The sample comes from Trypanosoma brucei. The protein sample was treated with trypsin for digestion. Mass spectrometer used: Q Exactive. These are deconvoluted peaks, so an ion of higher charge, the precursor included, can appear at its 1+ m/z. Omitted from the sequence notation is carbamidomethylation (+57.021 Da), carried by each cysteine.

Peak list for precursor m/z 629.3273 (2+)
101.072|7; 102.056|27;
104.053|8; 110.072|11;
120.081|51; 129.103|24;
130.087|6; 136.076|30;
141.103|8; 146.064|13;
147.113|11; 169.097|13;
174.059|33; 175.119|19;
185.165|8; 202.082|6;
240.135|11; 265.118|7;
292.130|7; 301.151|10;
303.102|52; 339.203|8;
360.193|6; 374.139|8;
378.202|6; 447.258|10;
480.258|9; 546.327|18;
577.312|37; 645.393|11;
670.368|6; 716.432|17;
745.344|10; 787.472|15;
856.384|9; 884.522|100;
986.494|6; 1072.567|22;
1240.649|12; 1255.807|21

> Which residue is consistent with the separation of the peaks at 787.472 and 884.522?
A residue mass of 97.053, that of proline (P), matches the observed gap of 97.050.

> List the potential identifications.
[+42.0106]-MEAPAAVVTGAAK
Assignment confidence: 0.99

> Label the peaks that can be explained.
147.113 = y1 | 447.258 = y5 | 546.327 = y6 | 645.393 = y7 | 716.432 = y8 | 787.472 = y9 | 884.522 = y10 | 174.059 = b1 | 303.102 = b2 | 374.139 = b3 | 129.103 = y1-H2O | 130.087 = y1-NH3 | 146.064 = a1 | 141.103 = int(AP-CO) | 169.097 = int(AP) | 240.135 = int(APA) | 301.151 = int(TGAA) | 339.203 = int(PAAV) | 102.056 = E immonium | 104.053 = M immonium

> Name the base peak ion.
At m/z 884.522 the ion is y10, which denotes the last 10 residues (PAAVVTGAAK), charge 1+.

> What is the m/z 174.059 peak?
m/z 174.059 is labelled b1, which refers to the first residue (M), charge 1+.

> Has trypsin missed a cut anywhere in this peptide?
None.

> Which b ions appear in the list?
b1, b2 and b3.